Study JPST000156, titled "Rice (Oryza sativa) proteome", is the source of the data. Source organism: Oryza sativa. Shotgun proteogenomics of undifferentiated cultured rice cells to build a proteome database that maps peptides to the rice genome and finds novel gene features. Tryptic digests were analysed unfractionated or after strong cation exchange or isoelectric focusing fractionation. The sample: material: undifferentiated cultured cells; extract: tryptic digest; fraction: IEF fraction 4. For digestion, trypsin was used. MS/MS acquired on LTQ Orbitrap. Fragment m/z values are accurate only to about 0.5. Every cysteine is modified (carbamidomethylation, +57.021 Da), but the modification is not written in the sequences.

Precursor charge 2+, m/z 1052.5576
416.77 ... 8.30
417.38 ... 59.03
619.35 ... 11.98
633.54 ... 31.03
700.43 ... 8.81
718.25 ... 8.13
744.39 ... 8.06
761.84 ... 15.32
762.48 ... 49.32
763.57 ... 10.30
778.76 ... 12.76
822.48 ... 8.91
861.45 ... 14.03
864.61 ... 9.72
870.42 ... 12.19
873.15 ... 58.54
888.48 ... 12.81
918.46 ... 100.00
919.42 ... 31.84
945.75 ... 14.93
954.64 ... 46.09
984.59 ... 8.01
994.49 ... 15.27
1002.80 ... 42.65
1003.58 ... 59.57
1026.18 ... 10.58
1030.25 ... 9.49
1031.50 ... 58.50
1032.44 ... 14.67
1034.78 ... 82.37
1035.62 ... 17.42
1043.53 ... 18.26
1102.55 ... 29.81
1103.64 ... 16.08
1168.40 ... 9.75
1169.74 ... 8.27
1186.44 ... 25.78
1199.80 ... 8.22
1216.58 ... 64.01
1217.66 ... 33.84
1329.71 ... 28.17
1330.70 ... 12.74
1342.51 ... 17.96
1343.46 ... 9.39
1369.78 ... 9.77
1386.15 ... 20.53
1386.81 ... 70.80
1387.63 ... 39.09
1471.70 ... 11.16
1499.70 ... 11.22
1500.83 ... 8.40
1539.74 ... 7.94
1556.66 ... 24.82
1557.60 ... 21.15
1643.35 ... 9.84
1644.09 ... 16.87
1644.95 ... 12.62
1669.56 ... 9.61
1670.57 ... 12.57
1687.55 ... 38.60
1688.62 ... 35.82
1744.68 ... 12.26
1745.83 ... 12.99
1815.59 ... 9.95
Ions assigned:
mz,ion
417.38,y4
633.54,y6 +TD
762.48,y7 +E
861.45,y8 +V
918.46,y9 +G
1031.50,y10 +L
1102.55,y11 +A
1216.58,y12 +N
1329.71,y13 +L
1386.81,y14 +G
1499.70,y15 +L
1556.66,y16 +G
1644.09,y17 +S
822.48,y17++
1744.68,y18 +T
873.15,y18++
954.64,y19++ +Y
718.25,b7
888.48,b9 +GL
1186.44,b12 +NAL
1342.51,b14 +GV
1471.70,b15 +E
744.39,y7-H2O
1369.78,y14-NH3
1539.74,y16-NH3
700.43,b7-H2O
870.42,b9-H2O
984.59,b10-H2O
1169.74,b12-NH3
1002.80,y20++ or b10
1043.53,parent-H2O++
763.57,y7 M+1
919.42,y9 M+1
1032.44,y10 M+1
1103.64,y11 M+1
1217.66,y12 M+1
1330.70,y13 M+1
1343.46,b14 M+1
1387.63,y14 M+1
1500.83,y15 M+1
1557.60,y16 M+1
1644.95,y17 M+1
1745.83,y18 M+1
Possible identities: {"VPYTSGLGLNALGVETDKGGR": "99%"}
Chemical formula: C91H150N26O31; Explained intensity: 72%; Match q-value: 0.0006; Protein: Dihydrolipoyl dehydrogenase (OsJ_17207, B9FML1); Species: Oryza sativa; Observed mass: 2103.101 Da; Residues whose order the peaks leave open: V1-P2, T16-D17, K18-R21